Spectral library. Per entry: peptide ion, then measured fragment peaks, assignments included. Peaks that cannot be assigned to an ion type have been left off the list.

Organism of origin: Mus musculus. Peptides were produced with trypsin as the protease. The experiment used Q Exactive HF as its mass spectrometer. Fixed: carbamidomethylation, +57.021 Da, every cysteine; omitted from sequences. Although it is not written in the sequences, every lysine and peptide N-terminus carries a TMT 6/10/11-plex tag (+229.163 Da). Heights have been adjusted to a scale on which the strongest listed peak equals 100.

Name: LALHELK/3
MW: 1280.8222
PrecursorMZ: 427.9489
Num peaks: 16
230.171 41 intact tag
239.114 3 HE-CO internal
249.099 3 HE-H2O internal
267.109 4 HE internal
315.260 12 a1
332.721 7 b4²⁺
343.255 32 b1
376.276 50 y1
386.297 13 a2
397.243 3 b5²⁺
414.292 100 b2
489.361 34 y2
499.382 17 a3
527.377 74 b3
600.393 6 y3-H2O
618.404 21 y3
Certainty: 0.99

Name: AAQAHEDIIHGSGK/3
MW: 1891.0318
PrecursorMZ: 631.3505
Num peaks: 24
195.088 13 HG internal
230.170 69 intact tag
251.150 5 IH internal
273.212 5 a1
301.207 7 b1
354.703 20 b5²⁺
357.708 13 y5²⁺
364.125 6 HED-H2O internal
372.244 11 b2
376.276 23 y1
382.136 9 HED internal
419.224 15 b6²⁺
433.297 15 y2
467.732 5 b7-H2O²⁺
476.738 100 b7²⁺
500.303 35 b3
520.329 17 y3
533.279 6 b8²⁺
543.344 8 a4
571.340 49 b4
577.351 64 y4
708.398 5 b5
714.410 21 y5
952.468 22 b7
Certainty: 0.99

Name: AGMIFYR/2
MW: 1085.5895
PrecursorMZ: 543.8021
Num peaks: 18
120.081 60 imm. F
136.076 49 imm. Y
158.093 21 y1-NH3
175.119 50 y1
230.170 100 intact tag
273.213 11 a1
301.207 13 b1
321.156 15 y2-NH3
338.182 8 y2
358.229 25 b2
461.274 28 a3
468.225 9 y3-NH3
489.269 75 b3
574.359 15 a4
602.354 42 b4
721.426 8 a5
749.423 10 b5
786.398 7 y6
Certainty: 0.99